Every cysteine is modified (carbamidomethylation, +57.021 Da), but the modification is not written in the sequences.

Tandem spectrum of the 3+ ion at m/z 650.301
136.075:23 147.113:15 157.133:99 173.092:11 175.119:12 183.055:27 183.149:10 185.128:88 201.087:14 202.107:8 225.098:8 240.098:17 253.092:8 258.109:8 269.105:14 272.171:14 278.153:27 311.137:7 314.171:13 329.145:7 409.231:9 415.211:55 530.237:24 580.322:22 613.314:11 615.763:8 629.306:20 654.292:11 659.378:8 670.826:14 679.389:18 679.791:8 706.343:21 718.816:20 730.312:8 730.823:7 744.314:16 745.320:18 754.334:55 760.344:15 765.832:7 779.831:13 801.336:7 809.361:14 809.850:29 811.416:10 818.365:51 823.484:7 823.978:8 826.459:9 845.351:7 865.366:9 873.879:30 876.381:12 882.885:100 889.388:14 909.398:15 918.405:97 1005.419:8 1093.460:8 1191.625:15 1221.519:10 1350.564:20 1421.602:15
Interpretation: LAEQAERFDEMVDHMK, 99%
Molecular formula: C82H129N23O28S2
Calculated mass: 1947.8819 Da
Share of listed intensity explained: 67%
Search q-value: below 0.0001
Protein match: 14-3-3-like protein (1433:1, D7FN58)
Location: 13-28
Ions assigned:
y14(2+) 882.885
a2 157.133
y15(2+) 918.405
b2 185.128
y12(2+) 754.334
y3 415.211
y13(2+) 818.365
y14-18(2+) 873.879
y13-17(2+) 809.850
y2 278.153
y4 530.237
y11(2+) 718.816
y5 629.306
internal EQ-18 240.098
y1 147.113
y15-18(2+) 909.398
y6 760.344
internal AE 201.087
y7 889.388
internal HM 269.105
y13-18(2+) 809.361
b3 314.171
internal AE-28 173.092
y10(2+) 654.292
internal DH 253.092
internal DH-28 225.098
internal EQ 258.109
internal AEQ 329.145
internal AEQ-18 311.137

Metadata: This sample is of Ectocarpus siliculosus origin. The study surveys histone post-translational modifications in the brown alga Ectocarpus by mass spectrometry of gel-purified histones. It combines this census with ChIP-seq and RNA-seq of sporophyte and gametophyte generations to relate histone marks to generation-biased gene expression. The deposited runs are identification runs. Peptides were generated by digestion with trypsin. The measurements used Q Exactive HF-X as the mass spectrometer and HCD for fragmentation.